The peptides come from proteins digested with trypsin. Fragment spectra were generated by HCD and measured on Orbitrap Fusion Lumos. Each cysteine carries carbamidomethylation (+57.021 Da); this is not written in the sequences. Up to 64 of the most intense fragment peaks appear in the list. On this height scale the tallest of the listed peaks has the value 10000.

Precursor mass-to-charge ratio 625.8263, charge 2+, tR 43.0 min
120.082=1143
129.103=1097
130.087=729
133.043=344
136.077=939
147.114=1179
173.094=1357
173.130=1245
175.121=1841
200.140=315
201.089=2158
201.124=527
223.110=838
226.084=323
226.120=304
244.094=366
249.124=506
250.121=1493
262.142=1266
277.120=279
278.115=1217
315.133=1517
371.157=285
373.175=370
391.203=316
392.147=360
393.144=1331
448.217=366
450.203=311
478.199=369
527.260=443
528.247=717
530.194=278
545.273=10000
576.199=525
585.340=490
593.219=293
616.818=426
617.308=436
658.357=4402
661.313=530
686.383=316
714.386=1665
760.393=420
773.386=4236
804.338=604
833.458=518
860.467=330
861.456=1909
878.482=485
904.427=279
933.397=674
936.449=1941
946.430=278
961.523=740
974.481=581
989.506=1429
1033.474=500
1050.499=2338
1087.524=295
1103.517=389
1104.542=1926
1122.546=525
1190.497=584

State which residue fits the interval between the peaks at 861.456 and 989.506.
The residue matching the gap of 128.050 is glutamine (Q), residue mass 128.059.

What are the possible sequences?
SLIRDEFQDK
Confidence: secure

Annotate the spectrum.
1104.542  b(9)
861.456  b(7)
714.386  b(6)
989.506  b(8)
262.142  y(2)
173.130  a(2)
147.114  y(1)
120.082  F immonium
129.103  y(1)-H2O
961.523  a(8)
130.087  y(1)-NH3
201.124  b(2)
833.458  a(7)
585.340  b(5)
617.308  parent-NH3++
616.818  parent-H2O++
373.175  y(3)-NH3
392.147  int DEF
1087.524  b(9)-NH3
Likely co-fragmented peptide: AENYDIPSADR [z=2] - y(1) 175.121, b(2) 201.089, b(3) 315.133, y(4) 448.217, b(4) 478.199, y(5) 545.273, y(6) 658.357, y(7) 773.386, y(8) 936.449, y(9) 1050.499